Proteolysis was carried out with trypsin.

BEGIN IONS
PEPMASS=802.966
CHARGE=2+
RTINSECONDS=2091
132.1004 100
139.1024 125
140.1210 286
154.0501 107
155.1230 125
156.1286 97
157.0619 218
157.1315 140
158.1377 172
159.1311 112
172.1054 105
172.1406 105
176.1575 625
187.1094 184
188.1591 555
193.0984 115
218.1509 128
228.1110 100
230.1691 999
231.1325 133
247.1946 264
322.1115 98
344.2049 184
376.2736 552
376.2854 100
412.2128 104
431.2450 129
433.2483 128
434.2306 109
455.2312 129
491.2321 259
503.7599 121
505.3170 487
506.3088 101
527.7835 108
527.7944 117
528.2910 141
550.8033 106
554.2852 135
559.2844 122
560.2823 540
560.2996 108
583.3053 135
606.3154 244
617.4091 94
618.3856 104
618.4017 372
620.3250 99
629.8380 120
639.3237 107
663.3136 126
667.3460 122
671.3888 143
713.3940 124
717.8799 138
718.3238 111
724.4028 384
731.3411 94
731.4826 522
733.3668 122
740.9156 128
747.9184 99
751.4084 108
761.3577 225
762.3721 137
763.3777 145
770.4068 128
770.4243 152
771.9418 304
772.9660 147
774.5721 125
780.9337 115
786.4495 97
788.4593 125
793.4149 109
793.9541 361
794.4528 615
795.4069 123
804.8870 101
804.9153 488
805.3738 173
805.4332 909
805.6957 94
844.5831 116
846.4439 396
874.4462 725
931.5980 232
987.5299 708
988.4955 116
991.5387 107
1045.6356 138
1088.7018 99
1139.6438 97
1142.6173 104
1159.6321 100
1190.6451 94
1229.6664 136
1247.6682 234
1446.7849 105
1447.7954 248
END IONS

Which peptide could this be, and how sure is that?
[+229.1629]-NSENSLILEK[+229.1629], high

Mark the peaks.
376.2736 → y1+ +K[+229.1629]
505.3170 → y2+ +E
618.4017 → y3+ +L
731.4826 → y4+ +I
844.5831 → y5+ +L
931.5980 → y6+ +S
1045.6356 → y7+ +N
431.2450 → b2+ +[+229.1629]-NS
560.2823 → b3+ +E
761.3577 → b5+ +NS
874.4462 → b6+ +L
987.5299 → b7+ +I
1229.6664 → b9+ +LE
733.3668 → a5+
846.4439 → a6+
793.9541 → precursor-H2O++
794.4528 → precursor-NH3++
230.1691 → cleaved tag

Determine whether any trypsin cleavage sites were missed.
None were missed.